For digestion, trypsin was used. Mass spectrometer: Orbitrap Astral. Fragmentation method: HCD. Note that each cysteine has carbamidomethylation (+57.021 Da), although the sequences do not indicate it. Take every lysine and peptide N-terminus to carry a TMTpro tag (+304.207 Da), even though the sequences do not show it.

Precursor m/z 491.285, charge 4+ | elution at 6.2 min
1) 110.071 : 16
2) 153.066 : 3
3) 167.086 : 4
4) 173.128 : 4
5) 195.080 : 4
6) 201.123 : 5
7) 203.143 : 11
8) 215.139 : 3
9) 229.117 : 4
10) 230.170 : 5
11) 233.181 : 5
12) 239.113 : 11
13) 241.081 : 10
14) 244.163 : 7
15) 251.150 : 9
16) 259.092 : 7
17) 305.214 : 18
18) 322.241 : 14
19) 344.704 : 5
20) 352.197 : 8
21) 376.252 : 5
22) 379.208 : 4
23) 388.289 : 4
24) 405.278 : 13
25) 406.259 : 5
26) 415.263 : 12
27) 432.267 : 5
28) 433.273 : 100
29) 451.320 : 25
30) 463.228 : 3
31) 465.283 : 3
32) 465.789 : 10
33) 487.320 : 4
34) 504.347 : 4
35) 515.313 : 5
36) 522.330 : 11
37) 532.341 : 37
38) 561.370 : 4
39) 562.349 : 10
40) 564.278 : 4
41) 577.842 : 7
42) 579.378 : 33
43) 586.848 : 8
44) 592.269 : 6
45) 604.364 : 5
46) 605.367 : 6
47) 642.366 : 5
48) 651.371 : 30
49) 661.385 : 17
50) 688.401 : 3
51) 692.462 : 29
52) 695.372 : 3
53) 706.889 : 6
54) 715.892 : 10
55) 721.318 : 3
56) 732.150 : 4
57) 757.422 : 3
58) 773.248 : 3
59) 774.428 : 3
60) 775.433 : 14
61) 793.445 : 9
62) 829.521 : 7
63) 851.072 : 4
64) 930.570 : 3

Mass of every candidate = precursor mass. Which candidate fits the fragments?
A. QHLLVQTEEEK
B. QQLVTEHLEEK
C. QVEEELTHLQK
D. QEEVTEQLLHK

(C)

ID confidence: 0.99
Annotation:
* 110.071 = imm H
* 201.123 = int VE-CO
* 215.139 = int LT
* 229.117 = int VE
* 239.113 = int TH
* 241.081 = int EE-H2O
* 251.150 = int HL
* 259.092 = int EE
* 305.214 = tag ion
* 352.197 = int LTH
* 379.208 = int HLQ
* 405.278 = a1
* 415.263 = y4^2+
* 433.273 = b1
* 451.320 = y1
* 465.283 = int LTHL
* 465.789 = y5^2+
* 504.347 = a2
* 515.313 = b2-NH3
* 522.330 = y6^2+
* 532.341 = b2
* 561.370 = y2-H2O
* 562.349 = y2-NH3
* 577.842 = y7-H2O^2+
* 579.378 = y2
* 586.848 = y7^2+
* 642.366 = y8-H2O^2+
* 651.371 = y8^2+
* 661.385 = b3
* 692.462 = y3
* 706.889 = y9-H2O^2+
* 715.892 = y9^2+
* 829.521 = y4
* 930.570 = y5